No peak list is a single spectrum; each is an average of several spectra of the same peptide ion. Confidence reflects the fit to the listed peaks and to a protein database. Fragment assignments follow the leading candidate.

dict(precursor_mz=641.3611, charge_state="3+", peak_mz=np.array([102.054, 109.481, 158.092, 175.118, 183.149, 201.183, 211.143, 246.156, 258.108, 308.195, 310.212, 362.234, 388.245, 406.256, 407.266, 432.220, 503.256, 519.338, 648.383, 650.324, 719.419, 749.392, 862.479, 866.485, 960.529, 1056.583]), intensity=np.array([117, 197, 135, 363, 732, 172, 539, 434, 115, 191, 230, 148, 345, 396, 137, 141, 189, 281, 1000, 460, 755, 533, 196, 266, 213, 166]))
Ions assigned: 175.118 = y1 +R, 246.156 = y2 +A, 432.220 = y4 +GE, 503.256 = y5 +A, 650.324 = y6 +F, 749.392 = y7 +V, 862.479 = y8 +I, 1056.583 = y10 +PP, 406.256 = b1 +(+304.21)-T, 519.338 = b2 +I, 648.383 = b3 +E, 719.419 = b4 +A, 866.485 = b5 +F, 158.092 = y1-NH3, 183.149 = int PI-CO, 211.143 = int PI, 258.108 = int AGE, 308.195 = int PPI, 310.212 = int PIV, 407.266 = int PPIV, 102.054 = Imm-E
Possible sequences:
  (+304.21)-TIEAFPPIVFAGEAR (secure, 99%)
Molecular formula: C83[13C]7H140N21[15N]O24; Matched intensity: 87%; Source protein: Phospho-2-dehydro-3-deoxyheptonate aldolase 1, chloroplastic (DHS1, P29976); Position in protein: 103-117; Taxon: Arabidopsis thaliana

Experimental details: Taxon: Arabidopsis thaliana. Tandem mass spectra were obtained by HCD.